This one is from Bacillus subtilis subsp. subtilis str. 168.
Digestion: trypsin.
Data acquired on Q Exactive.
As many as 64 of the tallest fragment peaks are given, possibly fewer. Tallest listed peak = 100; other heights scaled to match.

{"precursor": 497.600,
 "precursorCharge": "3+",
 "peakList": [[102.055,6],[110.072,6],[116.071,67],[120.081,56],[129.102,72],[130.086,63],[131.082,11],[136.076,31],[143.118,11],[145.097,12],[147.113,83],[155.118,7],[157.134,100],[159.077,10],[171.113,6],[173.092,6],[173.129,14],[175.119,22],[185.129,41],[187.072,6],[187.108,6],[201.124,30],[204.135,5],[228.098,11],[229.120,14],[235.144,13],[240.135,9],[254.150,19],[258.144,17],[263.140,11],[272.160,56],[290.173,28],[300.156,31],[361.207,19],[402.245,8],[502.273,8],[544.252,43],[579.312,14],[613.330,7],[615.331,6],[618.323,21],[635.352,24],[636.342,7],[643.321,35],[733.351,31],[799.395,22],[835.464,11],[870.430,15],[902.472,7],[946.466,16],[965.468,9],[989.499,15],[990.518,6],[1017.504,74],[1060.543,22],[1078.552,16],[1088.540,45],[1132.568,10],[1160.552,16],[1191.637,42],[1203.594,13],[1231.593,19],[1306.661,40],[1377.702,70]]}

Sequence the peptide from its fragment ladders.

The precursor has m/z 497.600 and charge 3+, which gives a neutral mass of 1489.778 Da.

y ladder as read from the C-terminus, with water plus a proton (19.018) as the base:
y1 147.113: +128.095 = K
y2 290.173: +143.060 = E(+14.02)
y3 361.207: +71.034 = A
y5 579.312: +218.105 = possibly A + F (order not shown)
y(n) 965.468: +386.156 = a gap (residues unknown)
y(n) 1078.552: +113.084 = L/I
y(n) 1191.637: +113.085 = L/I
y(n) 1306.661: +115.024 = D
y(n) 1377.702: +71.041 = A
Going from the last y ion to the whole peptide (MH+): 113.08 = L/I

b ladder (N-terminus first), start = proton (1.007):
b2 185.129: +184.122 = possibly A + L/I (order not shown)
b3 300.156: +115.027 = D

These steps get as far as LADLL[gap 386.156][gap 218.105]AE(+14.02)K, leaving the gaps open. L is written for L/I.

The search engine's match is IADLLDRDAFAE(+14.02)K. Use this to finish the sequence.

386.156 Da is DRD, whose residues add up to 386.155.
218.105 Da is AF, whose residues add up to 218.106.
The peptide's calculated mass is 1489.778 Da.

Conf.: 90%
Ion assignments: 157.134 [a2] | 147.113 [y1] | 129.102 [y1-H2O] | 1377.702 [y12] | 130.086 [y1-NH3] | 120.081 [immonium F] | 272.160 [a3] | 1191.637 [y10] | 185.129 [b2] | 1306.661 [y11] | 300.156 [b3] | 201.124 [internal DL-CO] | 290.173 [y2] | 1060.543 [y9-H2O] | 361.207 [y3] | 1078.552 [y9] | 229.120 [internal DL] | 579.312 [y5] | 159.077 [internal AD-CO] | 965.468 [y8] | 187.072 [internal AD]